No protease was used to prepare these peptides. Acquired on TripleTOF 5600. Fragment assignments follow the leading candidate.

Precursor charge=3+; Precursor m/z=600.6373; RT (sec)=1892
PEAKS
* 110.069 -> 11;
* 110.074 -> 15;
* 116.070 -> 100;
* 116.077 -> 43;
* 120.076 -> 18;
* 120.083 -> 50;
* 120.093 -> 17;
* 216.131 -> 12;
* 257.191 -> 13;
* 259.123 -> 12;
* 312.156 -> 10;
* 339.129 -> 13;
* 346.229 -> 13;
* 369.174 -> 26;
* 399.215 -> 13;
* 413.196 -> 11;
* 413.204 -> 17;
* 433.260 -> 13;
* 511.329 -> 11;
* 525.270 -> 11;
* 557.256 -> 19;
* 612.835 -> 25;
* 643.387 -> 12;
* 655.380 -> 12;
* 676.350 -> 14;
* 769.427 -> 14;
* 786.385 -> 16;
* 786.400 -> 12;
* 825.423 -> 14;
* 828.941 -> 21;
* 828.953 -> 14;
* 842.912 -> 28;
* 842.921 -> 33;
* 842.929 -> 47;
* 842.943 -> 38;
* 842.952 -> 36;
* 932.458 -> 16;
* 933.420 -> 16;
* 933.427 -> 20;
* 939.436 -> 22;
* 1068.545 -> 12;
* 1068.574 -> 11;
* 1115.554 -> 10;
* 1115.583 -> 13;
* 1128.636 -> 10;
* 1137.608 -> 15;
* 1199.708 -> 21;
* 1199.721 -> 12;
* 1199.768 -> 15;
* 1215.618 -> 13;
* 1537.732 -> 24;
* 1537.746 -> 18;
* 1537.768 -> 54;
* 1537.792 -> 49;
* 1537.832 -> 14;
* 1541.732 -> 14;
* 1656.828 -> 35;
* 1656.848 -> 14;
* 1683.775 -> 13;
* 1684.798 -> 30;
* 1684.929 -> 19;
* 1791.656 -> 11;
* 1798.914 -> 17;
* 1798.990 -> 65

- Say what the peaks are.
    116.070 y(1)
  1537.768 b(15)
  120.083 imm. F
  842.943 y(16)(2+)
  842.921 b(16)(2+)
  1684.798 b(16)
  557.256 b(6)
  1656.848 a(16)
  676.350 b(13)(2+)
  339.129 b(4)-H2O
  1115.583 b(11)
  786.400 b(8)
  110.069 imm. H
  1115.554 y(10)

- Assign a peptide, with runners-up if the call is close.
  {"DPSGLSKTIICHVEGFP": "confident"}

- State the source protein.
  CD166 antigen (ALCAM, Q13740), residues 425 to 441.

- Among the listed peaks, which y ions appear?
  y1, y10 and y16.

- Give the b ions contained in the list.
  b6, b8, b11, b13, b15 and b16.